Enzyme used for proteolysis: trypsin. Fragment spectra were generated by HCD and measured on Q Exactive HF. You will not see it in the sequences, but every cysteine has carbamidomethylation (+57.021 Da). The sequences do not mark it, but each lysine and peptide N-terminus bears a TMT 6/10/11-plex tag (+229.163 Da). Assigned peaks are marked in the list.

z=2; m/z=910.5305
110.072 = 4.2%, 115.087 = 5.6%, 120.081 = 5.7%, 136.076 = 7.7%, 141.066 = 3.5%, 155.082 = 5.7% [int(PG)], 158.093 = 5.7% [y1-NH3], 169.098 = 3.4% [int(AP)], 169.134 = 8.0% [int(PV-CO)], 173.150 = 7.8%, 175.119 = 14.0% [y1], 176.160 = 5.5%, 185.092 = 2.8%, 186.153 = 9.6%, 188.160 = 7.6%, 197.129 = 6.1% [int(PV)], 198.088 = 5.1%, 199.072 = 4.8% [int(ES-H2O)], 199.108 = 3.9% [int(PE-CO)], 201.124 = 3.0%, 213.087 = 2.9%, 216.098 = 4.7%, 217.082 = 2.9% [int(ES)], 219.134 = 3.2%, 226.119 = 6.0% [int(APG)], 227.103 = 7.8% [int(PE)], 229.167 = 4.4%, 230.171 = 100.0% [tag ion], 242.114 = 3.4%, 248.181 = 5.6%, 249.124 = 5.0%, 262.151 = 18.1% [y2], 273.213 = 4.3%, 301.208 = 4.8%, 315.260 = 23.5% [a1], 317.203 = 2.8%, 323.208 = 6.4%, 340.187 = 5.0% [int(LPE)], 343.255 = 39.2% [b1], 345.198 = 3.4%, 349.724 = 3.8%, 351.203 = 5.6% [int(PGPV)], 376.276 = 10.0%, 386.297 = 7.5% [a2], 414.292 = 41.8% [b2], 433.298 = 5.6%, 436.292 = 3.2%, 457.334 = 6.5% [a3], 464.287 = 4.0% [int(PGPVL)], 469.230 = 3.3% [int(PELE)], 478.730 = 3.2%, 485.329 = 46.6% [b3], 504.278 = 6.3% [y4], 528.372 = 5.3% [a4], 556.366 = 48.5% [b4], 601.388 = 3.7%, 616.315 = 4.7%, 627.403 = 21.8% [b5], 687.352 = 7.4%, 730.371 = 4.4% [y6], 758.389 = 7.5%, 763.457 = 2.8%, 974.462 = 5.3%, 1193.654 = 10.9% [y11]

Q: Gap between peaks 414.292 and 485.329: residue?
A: Peak-to-peak difference 71.037; matches alanine (A), residue mass 71.037.

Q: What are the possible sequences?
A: LAAAAPGPVLPELESR, 99%